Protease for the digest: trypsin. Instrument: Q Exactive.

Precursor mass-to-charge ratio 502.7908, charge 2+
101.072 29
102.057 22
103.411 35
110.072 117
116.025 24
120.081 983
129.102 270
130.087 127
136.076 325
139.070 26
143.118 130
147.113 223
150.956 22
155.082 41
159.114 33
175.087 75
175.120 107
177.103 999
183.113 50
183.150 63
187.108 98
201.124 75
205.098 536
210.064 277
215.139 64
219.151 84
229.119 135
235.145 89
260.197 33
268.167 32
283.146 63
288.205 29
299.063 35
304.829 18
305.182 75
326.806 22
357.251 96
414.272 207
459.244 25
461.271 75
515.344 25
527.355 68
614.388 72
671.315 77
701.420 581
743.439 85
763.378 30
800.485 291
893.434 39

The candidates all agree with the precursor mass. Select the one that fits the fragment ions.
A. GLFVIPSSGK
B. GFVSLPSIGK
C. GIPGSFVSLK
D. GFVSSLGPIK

Answer: D

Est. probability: 0.99
Marked peaks: 120.081 (Imm-F), 129.102 (y1-H2O), 130.087 (y1-NH3), 147.113 (y1), 155.082 (int GP), 159.114 (int VS-CO), 177.103 (a2), 183.113 (int SL-H2O), 187.108 (int VS), 201.124 (int SL), 205.098 (b2), 260.197 (y2), 268.167 (int LGP), 357.251 (y3), 414.272 (y4), 527.355 (y5), 614.388 (y6), 701.420 (y7), 800.485 (y8)